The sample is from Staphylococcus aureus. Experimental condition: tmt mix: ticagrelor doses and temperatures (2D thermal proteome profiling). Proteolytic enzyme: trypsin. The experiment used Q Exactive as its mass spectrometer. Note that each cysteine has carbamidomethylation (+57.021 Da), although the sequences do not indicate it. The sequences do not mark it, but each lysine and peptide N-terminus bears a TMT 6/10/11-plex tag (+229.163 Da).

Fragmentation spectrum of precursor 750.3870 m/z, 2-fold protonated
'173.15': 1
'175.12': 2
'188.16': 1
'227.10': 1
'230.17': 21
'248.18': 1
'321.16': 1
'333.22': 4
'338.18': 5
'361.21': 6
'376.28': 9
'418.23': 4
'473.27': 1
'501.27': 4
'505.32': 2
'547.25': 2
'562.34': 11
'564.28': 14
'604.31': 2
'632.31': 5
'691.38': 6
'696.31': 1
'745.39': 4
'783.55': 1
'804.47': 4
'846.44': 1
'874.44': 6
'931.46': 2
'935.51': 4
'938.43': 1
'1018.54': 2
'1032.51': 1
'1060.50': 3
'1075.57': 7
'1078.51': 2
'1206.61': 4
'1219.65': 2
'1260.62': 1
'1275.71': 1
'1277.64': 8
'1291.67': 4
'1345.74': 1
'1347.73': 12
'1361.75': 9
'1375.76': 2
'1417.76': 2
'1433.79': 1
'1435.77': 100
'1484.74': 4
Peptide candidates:
* MGM[Oxidation]MLEGEK (0.95)
Formula: C57[13C]8H112N12[15N]2O19S3 | Mass error: -0.3 ppm | Explained intensity: 37% | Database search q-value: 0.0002 | Residues the ladder does not order: none
Ions assigned:
'173.15': 1 [?]
'175.12': 2 [?]
'188.16': 1 [?]
'227.10': 1 [?]
'230.17': 21 [whole tag]
'248.18': 1 [?]
'321.16': 1 [?]
'333.22': 4 [a1]
'338.18': 5 [?]
'361.21': 6 [b1]
'376.28': 9 [y1]
'418.23': 4 [b2]
'473.27': 1 [?]
'501.27': 4 [b3-CH4SO]
'505.32': 2 [y2]
'547.25': 2 [b3-H2O]
'562.34': 11 [y3]
'564.28': 14 [?]
'604.31': 2 [?]
'632.31': 5 [b4-CH4SO]
'691.38': 6 [y4]
'696.31': 1 [b4]
'745.39': 4 [b5-CH4SO]
'783.55': 1 [?]
'804.47': 4 [y5]
'846.44': 1 [?]
'874.44': 6 [b6-CH4SO]
'931.46': 2 [b7-CH4SO]
'935.51': 4 [y6]
'938.43': 1 [b6]
'1018.54': 2 [y7-CH4SO]
'1032.51': 1 [?]
'1060.50': 3 [b8-CH4SO]
'1075.57': 7 [y8-CH4SO]
'1078.51': 2 [?]
'1206.61': 4 [?]
'1219.65': 2 [?]
'1260.62': 1 [?]
'1275.71': 1 [?]
'1277.64': 8 [?]
'1291.67': 4 [?]
'1345.74': 1 [?]
'1347.73': 12 [?]
'1361.75': 9 [?]
'1375.76': 2 [?]
'1417.76': 2 [?]
'1433.79': 1 [?]
'1435.77': 100 [?]
'1484.74': 4 [?]